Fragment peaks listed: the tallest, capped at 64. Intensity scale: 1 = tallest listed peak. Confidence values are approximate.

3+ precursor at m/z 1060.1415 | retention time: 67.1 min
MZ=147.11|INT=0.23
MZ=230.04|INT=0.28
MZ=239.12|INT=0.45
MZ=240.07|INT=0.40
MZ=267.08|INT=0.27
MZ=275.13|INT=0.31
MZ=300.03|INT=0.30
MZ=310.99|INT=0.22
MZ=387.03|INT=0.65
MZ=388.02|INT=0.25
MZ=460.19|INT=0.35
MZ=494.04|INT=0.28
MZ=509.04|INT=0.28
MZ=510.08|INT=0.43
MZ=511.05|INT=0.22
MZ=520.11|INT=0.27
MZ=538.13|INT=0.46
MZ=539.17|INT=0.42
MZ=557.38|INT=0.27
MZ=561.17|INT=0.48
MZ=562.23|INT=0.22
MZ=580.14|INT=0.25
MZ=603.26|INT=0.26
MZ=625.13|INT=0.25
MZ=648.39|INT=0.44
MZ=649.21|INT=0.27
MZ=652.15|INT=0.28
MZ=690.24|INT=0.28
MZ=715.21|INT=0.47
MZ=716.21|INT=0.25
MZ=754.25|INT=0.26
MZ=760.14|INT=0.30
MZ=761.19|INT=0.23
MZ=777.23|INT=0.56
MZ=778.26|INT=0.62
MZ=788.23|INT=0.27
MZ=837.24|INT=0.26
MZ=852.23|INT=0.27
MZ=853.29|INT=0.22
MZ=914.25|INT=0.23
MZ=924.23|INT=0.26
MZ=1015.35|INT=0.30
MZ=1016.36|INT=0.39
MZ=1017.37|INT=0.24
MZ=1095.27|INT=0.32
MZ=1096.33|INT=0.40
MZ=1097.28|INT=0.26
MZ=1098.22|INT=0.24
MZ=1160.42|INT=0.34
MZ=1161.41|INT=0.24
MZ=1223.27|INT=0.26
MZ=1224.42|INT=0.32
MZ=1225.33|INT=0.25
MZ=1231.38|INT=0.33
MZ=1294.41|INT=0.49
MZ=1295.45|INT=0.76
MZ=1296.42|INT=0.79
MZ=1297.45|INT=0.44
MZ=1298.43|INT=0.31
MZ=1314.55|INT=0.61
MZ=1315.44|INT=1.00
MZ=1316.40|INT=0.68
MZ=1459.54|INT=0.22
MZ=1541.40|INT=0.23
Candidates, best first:
* [-17.0265]-QQM[+15.9949]TNLHAGDQAYM[+15.9949]FLPSDTHSETGQGAK [near certain]
Mods: cyclisation to pyroglutamate on the N-terminus, oxidation on M3 and oxidation on M14; Intensity explained: 28%
Assigned peaks: 147.11: y(1), 275.13: y(3), 387.03: b(3), 460.19: y(5), 561.17: y(6), 562.23: y(6) 13C, 690.24: y(7), 715.21: b(6), 716.21: b(6) 13C, 777.23: y(8), 788.23: y(15)^2, 852.23: b(7), 914.25: y(9), 1015.35: y(10), 1095.27: b(10), 1294.41: b(12), 1314.55: y(13)

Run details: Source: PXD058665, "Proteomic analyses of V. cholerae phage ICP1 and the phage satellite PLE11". Species in the dataset: Vibrio cholerae O1 biovar El Tor str. N16961 and Vibrio phage ICP1_2006_E. Conditions of this sample: strain: ICP1_2006_Dha_E deltaCRISPR deltacas2-3; material: purified ICP1 virions; genotype: PLE-negative host; treatment: infection with ICP1_2006_Dha_E deltaCRISPR deltacas2-3 at MOI 2.5. The peptides result from digestion with trypsin. Fragmentation by HCD; spectra measured on Orbitrap Fusion Lumos. Fragments were measured at unit resolution, so match them within 0.5 m/z.